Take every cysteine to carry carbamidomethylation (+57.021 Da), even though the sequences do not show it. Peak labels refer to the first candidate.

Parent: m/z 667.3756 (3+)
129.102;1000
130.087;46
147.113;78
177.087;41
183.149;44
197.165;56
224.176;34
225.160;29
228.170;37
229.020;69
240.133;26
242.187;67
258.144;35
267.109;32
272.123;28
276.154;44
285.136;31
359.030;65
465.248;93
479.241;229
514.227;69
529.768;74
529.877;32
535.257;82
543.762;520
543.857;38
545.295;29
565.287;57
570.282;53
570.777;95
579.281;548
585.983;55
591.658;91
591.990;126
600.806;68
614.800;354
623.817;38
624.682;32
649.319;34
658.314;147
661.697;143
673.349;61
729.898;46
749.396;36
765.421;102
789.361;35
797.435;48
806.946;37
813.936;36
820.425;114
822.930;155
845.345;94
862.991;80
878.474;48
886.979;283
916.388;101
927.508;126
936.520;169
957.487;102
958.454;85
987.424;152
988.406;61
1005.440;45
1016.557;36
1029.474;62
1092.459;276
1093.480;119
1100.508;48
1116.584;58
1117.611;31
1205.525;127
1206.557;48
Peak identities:
147.113  y1+ +K
276.154  y2+ +E
1116.584  y10+
729.898  y13++ +TQI
765.421  y14++ +A
822.930  y15++ +D
886.979  y16++ +K
591.658  y16+++
936.520  y17++ +V
624.682  y17+++
228.170  b2+ +KV
862.991  b16++
927.508  b17++ +E
129.102  y1-H2O+
130.087  y1-NH3+
258.144  y2-H2O+
813.936  y15-H2O++
878.474  y16-NH3++
797.435  b15-H2O++
661.697  prec-NH3+++
591.990  y16+++ isotope
Peptide: KVKDATQITQGPRSTIEK
Confidence in the match: 90%
Molecular formula: C85H150N26O29
Precursor error: -0.6 ppm
Backbone bonds with an ion: 8 of 17
Protein match: Neural cell adhesion molecule L1 (L1CAM, P32004)
Protein positions: 513-530
Taxon: Homo sapiens

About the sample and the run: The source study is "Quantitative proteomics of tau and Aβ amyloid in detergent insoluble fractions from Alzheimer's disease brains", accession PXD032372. Biological source: Homo sapiens. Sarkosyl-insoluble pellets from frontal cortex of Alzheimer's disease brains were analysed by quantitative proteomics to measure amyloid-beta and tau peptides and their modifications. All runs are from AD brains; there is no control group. Conditions of this sample: material: frontal cortex; clinical group: Alzheimer's disease. For digestion, Lys-N was used. The spectra come from Orbitrap Eclipse, and fragmentation was by HCD.